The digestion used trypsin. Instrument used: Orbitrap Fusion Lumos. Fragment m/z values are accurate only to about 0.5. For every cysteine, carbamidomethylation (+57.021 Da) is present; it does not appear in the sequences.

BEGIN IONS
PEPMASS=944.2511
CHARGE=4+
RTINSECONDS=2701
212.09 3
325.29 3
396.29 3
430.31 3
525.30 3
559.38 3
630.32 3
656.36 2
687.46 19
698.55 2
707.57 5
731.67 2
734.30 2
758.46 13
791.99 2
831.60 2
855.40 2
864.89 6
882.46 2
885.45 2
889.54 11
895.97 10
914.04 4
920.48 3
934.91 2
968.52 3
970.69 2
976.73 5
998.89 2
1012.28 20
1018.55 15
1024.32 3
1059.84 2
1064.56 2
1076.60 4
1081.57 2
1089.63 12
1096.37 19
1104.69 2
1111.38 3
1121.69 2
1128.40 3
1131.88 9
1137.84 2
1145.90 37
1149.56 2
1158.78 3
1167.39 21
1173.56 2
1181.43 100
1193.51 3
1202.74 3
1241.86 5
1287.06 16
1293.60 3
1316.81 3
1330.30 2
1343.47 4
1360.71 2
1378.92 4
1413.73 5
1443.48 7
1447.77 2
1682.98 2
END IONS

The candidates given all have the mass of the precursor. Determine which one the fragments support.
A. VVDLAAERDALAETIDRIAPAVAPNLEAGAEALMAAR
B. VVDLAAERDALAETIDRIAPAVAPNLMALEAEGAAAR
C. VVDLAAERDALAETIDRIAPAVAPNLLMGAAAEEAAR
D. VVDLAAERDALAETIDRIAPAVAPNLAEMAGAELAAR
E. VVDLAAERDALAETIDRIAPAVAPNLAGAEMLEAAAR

The answer is D. Looking at matched b and y ions, we get 20 for A, 18 for B, 18 for C, 27 for D and 21 for E.

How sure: confident, 99%
Assignments: 430.31 (y4+) | 559.38 (y5+) | 630.32 (y6+) | 687.46 (y7+) | 758.46 (y8+) | 889.54 (y9+) | 895.97 (b26+++) | 976.73 (b18++) | 1012.28 (b19++) | 1018.55 (y10+) | 1089.63 (y11+) | 1096.37 (b21++) | 1145.90 (b22++) | 1181.43 (b23++) | 1287.06 (b25++) | 1316.81 (y13+) | 1343.47 (b26++) | 1378.92 (b27++) | 1413.73 (y14+) | 1443.48 (b28++) | 1682.98 (b16+)